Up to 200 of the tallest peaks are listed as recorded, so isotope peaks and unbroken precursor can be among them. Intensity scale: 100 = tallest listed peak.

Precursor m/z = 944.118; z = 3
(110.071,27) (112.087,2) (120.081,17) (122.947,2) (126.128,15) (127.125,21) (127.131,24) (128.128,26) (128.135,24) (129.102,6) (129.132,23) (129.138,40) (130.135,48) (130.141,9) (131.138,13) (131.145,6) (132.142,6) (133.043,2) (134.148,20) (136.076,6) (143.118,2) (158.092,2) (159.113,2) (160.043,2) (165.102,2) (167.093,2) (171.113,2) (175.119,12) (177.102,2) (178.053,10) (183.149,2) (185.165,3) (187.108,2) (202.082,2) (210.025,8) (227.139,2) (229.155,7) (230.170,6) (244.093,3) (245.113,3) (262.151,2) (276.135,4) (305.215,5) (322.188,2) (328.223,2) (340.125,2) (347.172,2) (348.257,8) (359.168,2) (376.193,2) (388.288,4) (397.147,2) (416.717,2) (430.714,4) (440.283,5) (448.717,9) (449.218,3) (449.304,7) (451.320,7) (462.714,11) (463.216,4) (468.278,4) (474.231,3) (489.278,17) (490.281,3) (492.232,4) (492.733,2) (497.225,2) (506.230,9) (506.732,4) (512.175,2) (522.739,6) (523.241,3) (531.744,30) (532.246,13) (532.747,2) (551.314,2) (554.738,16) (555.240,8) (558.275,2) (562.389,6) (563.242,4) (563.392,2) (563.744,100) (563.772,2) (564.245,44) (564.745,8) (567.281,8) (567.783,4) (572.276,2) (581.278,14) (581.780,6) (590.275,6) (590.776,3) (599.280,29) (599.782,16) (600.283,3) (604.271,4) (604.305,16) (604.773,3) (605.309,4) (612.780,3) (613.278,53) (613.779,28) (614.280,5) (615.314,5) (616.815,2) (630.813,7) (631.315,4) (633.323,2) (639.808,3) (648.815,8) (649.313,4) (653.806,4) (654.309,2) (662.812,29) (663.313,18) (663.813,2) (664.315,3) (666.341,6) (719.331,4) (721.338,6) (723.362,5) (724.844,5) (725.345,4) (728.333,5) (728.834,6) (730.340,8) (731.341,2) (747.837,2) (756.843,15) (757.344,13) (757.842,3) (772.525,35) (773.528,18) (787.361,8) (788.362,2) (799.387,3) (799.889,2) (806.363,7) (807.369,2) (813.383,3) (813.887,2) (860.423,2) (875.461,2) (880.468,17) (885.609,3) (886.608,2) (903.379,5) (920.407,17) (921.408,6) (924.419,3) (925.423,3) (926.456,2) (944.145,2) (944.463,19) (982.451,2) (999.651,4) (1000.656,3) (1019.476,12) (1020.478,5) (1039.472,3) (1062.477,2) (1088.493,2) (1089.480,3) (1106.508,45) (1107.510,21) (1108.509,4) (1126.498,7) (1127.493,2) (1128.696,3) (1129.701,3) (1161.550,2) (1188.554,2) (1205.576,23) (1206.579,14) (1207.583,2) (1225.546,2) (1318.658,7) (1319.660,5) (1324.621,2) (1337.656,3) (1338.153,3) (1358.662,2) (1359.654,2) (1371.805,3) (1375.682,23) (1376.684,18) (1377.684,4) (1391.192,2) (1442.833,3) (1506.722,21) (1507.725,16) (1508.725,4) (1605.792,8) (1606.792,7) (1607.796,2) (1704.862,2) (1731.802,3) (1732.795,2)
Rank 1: (tmtpro)-YM(ox)N(deam)GHSDVVMGLVSVNSDDLNSR (secure)
Modified residues: a TMTpro tag on the N-terminus, oxidation on M2 and deamidation on N3
Elemental formula: C111[13C]7H189N31[15N]2O43S2
Calculated mass: 2829.3234 Da
Explained intensity: 70%
Bond coverage: 22 of 22
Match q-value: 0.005
Residues whose order the peaks leave open: none
Peak labels: 110.071 immonium H; 112.087 immonium R-NH3; 126.128 reporter; 127.125 reporter; 127.131 reporter; 128.128 reporter; 128.135 reporter; 129.132 reporter; 129.138 reporter; 130.135 reporter; 130.141 reporter; 131.138 reporter; 131.145 reporter; 132.142 reporter; 134.148 reporter; 136.076 immonium Y; 143.118 internal GL-CO; 158.092 y_1-NH3; 159.113 internal VS-CO; 171.113 internal GL; 175.119 y_1; 187.108 internal VS; 202.082 internal NS; 262.151 y_2; 305.215 tag ion; 340.125 internal HSD; 359.168 y_3-NH3; 376.193 y_3; 397.147 internal N(deam)GHS; 440.283 a_1; 462.714 b_5²⁺; 463.216 b_5²⁺ M+1; 468.278 b_1; 489.278 y_4; 490.281 y_4 M+1; 497.225 b_6-H2O²⁺; 506.230 b_6²⁺; 506.732 b_6²⁺ M+1; 551.314 b_2-CH4SO; 554.738 b_7-H2O²⁺; 555.240 b_7-H2O²⁺ M+1; 563.744 b_7²⁺; 564.245 b_7²⁺ M+1; 564.745 b_7²⁺ M+2; 604.271 b_8-H2O²⁺; 604.305 y_5; 604.773 b_8-H2O²⁺ M+1; 605.309 y_5 M+1; 613.278 b_8²⁺; 613.779 b_8²⁺ M+1; 614.280 b_8²⁺ M+2; 615.314 b_2; 653.806 b_9-H2O²⁺; 654.309 b_9-H2O²⁺ M+1; 662.812 b_9²⁺; 663.313 b_9²⁺ M+1; 663.813 b_9²⁺ M+2; 664.315 b_9²⁺ M+3; 666.341 b_3-CH4SO; 719.331 y_6; 723.362 b_4-CH4SO; 728.333 b_10²⁺; 728.834 b_10²⁺ M+1; 730.340 b_3; 731.341 b_3 M+1; 747.837 b_11-H2O²⁺; 756.843 b_11²⁺; 757.344 b_11²⁺ M+1; 757.842 b_11²⁺ M+2; 787.361 b_4; 788.362 y_22³⁺; 806.363 y_7; 807.369 y_7 M+1; 813.383 b_12²⁺; 813.887 b_12²⁺ M+1; 860.423 b_5-CH4SO; 903.379 y_8-NH3; 920.407 y_8; 921.408 y_8 M+1; 924.419 b_5; 925.423 b_5 M+1; 1019.476 y_9; 1020.478 y_9 M+1; 1062.477 b_7-CH4SO; 1088.493 y_10-H2O; 1089.480 y_10-NH3; 1106.508 y_10; 1107.510 y_10 M+1; 1108.509 y_10 M+2; 1161.550 b_8-CH4SO; 1188.554 y_11-NH3; 1205.576 y_11; 1206.579 y_11 M+1; 1207.583 y_11 M+2; 1225.546 b_8; 1318.658 y_12; 1319.660 y_12 M+1; 1324.621 b_9; 1358.662 y_13-NH3; 1359.654 y_13-NH3 M+1; 1375.682 y_13; 1376.684 y_13 M+1; 1377.684 y_13 M+2; 1506.722 y_14; 1507.725 y_14 M+1; 1508.725 y_14 M+2; 1605.792 y_15; 1606.792 y_15 M+1; 1607.796 y_15 M+2; 1704.862 y_16

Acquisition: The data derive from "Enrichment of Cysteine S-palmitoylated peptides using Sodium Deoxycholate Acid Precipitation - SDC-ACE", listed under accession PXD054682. The study covers Acyrthosiphon pisum and Mus musculus. Conditions of this sample: material: tissue membrane protein fraction (pooled TMT mix of six tissues); tmt channels: kidney, heart, brain, liver, brown adipose tissue, white adipose tissue (2 replicates each), tissue mixture; extract: SDC-ACE enriched de-palmitoylated peptides; method: TMTpro labelling, high pH RP fractionation, Orbitrap Exploris 480, HCD; fraction: high pH fraction 04. Proteins were digested with trypsin. Fragmented by HCD.